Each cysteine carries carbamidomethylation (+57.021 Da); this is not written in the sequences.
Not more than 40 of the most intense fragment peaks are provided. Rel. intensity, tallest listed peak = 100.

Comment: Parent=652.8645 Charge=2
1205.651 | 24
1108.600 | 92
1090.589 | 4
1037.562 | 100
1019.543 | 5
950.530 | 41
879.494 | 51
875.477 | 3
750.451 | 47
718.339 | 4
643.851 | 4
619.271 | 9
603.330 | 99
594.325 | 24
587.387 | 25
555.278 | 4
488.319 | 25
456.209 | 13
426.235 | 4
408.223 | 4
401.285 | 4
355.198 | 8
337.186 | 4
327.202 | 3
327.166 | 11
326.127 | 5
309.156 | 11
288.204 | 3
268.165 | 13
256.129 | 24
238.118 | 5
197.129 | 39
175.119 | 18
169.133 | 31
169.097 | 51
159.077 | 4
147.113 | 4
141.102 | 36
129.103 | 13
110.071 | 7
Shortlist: {"VPASAEYVSLIR": "firm"}
Modified residues: none | Chemical formula: C59H97N15O18 | Calculated monoisotopic mass: 1303.7136 Da | Bonds covered: 11 of 11 | Residues whose order the peaks leave open: none
Ions assigned:
- 141.102: internal PA-CO
- 159.077: internal AS
- 169.097: internal PA
- 169.133: a2
- 175.119: y1
- 197.129: b2
- 238.118: internal PAS-H2O
- 256.129: internal PAS
- 268.165: b3
- 288.204: y2
- 327.166: internal PASA
- 327.202: a4
- 337.186: b4-H2O
- 355.198: b4
- 401.285: y3
- 408.223: b5-H2O
- 426.235: b5
- 456.209: internal PASAE
- 488.319: y4
- 555.278: b6
- 587.387: y5
- 594.325: y11-H2O²⁺
- 603.330: y11²⁺
- 619.271: internal PASAEY
- 718.339: b7
- 750.451: y6
- 879.494: y7
- 950.530: y8
- 1019.543: y9-H2O
- 1037.562: y9
- 1090.589: y10-H2O
- 1108.600: y10
- 1205.651: y11

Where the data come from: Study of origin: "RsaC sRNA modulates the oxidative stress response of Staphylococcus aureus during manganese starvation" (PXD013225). organism=Staphylococcus aureus. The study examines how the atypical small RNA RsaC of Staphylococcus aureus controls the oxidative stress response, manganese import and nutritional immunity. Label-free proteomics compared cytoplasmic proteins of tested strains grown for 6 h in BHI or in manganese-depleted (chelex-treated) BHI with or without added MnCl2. Experimental condition: material: cytoplasmic proteins; method: label-free nanoLC-MS/MS. Enzymatic digestion was performed using trypsin.